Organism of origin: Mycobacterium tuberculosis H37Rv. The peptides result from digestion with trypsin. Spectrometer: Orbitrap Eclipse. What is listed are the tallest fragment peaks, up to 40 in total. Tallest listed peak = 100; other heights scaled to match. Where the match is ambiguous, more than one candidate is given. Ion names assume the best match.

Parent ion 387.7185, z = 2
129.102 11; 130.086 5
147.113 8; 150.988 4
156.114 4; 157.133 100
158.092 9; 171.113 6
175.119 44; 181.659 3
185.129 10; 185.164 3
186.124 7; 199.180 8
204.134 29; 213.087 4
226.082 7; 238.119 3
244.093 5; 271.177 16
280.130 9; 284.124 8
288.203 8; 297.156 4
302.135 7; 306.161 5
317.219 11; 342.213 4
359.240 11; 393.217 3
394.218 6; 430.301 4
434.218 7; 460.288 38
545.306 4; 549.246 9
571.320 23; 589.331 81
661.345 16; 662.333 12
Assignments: y1 at 175.119; y4 at 434.218; y7 at 661.345; b2 at 171.113; y1-17 at 158.092
Assignment: IGAVAMGR - fairly confident, 90%
PTMs: none
Chemical formula: C32H59N11O9S
Theoretical neutral mass: 773.4218 Da
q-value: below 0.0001
Protein: OXPP cycle protein OpcA (opcA, O06813)
Species: Mycobacterium tuberculosis